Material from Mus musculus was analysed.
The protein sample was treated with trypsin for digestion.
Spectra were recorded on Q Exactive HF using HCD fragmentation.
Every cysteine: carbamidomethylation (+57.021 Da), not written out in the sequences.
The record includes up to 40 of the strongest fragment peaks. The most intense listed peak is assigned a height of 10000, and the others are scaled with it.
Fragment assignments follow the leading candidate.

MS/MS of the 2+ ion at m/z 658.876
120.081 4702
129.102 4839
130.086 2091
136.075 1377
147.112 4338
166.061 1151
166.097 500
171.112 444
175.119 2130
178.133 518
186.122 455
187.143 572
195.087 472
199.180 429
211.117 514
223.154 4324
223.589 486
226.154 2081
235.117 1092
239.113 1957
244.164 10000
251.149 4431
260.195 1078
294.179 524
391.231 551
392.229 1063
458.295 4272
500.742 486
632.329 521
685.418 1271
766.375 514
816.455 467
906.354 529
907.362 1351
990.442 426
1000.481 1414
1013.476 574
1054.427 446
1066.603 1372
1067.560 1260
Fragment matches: 147.112 y1 +K; 260.195 y2 +I; 685.418 y6; 816.455 y7 +M; 1066.603 y9 +HL; 251.149 b2 +HI; 632.329 b5 +HLM; 129.102 y1-18; 130.086 y1-17; 223.154 a2
Best match: HIHLMPLSQIK
How sure: confident, 99%
PTMs: none | Chemical formula: C60H101N17O14S | Calculated mass: 1315.7435 Da | Explained intensity: 37% | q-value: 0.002 | Measured neutral mass: 1315.737 Da | Residues whose order the peaks leave open: H1-I2, H3-L4, P6-Q9